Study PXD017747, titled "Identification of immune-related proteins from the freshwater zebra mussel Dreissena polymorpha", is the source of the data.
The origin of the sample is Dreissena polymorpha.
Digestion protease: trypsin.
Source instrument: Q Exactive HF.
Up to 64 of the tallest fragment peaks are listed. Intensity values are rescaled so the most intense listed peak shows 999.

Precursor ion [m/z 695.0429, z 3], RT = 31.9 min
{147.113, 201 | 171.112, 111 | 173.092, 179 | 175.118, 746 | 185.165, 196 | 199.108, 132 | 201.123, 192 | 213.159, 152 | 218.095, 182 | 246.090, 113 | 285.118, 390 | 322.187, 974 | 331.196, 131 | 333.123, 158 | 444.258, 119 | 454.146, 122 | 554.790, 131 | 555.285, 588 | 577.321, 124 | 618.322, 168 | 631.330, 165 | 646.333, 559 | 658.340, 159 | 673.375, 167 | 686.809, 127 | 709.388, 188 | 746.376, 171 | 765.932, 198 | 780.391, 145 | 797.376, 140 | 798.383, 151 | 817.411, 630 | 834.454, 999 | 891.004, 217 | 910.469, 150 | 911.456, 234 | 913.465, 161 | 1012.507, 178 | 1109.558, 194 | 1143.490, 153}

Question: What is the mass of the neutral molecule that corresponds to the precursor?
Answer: It is 2082.107 Da, since (m/z − 1.00728) × 3 gives that value.

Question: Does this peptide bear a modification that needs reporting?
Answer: No, there is none to report.

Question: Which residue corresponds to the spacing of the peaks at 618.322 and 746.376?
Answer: A gap of 128.054 fits glutamine (Q), residue mass 128.059.

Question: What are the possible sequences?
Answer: NSTIHLRPPHLAQTSSPAR (confidence 99%)

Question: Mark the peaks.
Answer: 175.118 y1 | 618.322 y6 | 746.376 y7 | 817.411 y8 | 631.330 y12++ | 709.388 y13++ | 765.932 y14++ | 834.454 y15++ | 891.004 y16++ | 577.321 b10++ | 913.465 y9-NH3 | 285.118 b3-H2O | 910.469 b17-H2O++ | 322.187 int(HLA)

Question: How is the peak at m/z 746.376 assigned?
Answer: Peak m/z 746.376 -> y7: the last 7 residues (QTSSPAR), charge 1+.